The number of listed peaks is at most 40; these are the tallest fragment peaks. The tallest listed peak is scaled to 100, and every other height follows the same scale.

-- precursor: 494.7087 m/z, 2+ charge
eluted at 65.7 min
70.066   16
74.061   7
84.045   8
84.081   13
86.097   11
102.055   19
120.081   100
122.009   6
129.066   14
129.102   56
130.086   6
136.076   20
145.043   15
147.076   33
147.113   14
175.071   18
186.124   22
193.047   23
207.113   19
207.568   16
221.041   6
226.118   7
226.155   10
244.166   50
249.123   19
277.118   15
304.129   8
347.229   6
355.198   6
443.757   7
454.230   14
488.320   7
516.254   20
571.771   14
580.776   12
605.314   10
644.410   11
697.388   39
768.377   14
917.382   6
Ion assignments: 129.102 y1-H2O+ | 193.047 a2+ | 136.076 Y immonium | 102.055 E immonium | 768.377 y6+ | 147.113 y1+ | 84.081 K-NH3 immonium | 86.097 L/I immonium | 605.314 y5+ | 84.045 E-H2O immonium | 221.041 b2+ | 130.086 y1-NH3+ | 347.229 y3+ | 917.382 y7+
Ranking: {"AC[Methylthio]YEESLK": "very high, 99%"}
Formula: C41H65N9O15S2; Calculated mass: 987.4042 Da; Precursor error: -1.3 ppm; Bonds covered: 5 of 7; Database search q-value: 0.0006; From protein: Nuclear receptor corepressor 2 (Ncor2, Q9WU42); Organism: Mus musculus; Observed mass: 987.403 Da; Order taken from the database: S6-L7

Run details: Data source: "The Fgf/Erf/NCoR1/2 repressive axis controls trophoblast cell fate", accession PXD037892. Taxonomy: Mus musculus. Conditions of this sample: strain: TSGFP trophoblast stem cell line; material: trophoblast stem cells; genotype: Tbl1x-3xFlag overexpression; treatment: PD0325901; dose: 3 µM; extract: anti-FLAG co-immunoprecipitation of nuclear extract, on-bead digest; method: Q Exactive HF. Digestion enzyme: trypsin. Peptide fragmentation: HCD.